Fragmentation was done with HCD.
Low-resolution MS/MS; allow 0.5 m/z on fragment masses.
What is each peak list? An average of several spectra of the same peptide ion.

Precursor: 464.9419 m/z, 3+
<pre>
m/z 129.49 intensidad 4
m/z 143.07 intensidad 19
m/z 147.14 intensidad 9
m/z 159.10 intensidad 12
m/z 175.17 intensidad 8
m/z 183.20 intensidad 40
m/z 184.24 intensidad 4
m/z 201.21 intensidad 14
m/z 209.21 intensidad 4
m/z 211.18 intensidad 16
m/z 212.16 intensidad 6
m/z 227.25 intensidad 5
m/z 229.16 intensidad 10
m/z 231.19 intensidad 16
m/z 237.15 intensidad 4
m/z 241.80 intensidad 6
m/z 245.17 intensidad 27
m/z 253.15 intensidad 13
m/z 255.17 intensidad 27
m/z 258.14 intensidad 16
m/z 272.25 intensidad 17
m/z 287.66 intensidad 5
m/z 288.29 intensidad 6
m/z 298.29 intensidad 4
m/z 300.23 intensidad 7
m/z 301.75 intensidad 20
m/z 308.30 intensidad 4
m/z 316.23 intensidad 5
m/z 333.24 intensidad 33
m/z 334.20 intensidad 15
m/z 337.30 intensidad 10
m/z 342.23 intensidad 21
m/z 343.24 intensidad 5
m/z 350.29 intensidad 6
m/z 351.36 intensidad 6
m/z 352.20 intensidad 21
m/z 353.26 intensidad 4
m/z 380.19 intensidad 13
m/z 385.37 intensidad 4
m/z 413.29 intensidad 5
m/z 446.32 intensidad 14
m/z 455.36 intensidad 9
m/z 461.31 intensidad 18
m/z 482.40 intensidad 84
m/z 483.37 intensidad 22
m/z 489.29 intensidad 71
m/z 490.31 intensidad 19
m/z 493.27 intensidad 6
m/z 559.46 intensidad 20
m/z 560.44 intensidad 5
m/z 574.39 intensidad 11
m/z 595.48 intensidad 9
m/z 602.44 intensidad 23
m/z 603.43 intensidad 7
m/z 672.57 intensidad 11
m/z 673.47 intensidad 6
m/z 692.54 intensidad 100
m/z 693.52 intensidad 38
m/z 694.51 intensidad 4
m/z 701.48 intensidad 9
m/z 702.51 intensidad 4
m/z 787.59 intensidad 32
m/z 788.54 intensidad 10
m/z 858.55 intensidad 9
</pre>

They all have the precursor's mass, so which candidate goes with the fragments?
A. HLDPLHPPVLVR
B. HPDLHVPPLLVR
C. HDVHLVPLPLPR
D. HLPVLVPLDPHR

HDVHLVPLPLPR (C).

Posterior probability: 99%
Peak assignments: 175.17: y1 | 241.80: y4^2+ | 245.17: b4^2+ | 253.15: b2 | 255.17: y2-NH3 | 272.25: y2 | 298.29: y5^2+ | 301.75: b5^2+ | 342.23: b6-H2O^2+ | 351.36: b6^2+ | 352.20: b3 | 353.26: b3 isotope | 385.37: y3 | 461.31: a4 | 482.40: y4 | 483.37: y4 isotope | 489.29: b4 | 490.31: b4 isotope | 574.39: a5 | 595.48: y5 | 602.44: b5 | 603.43: b5 isotope | 692.54: y6 | 693.52: y6 isotope | 701.48: b6 | 702.51: b6 isotope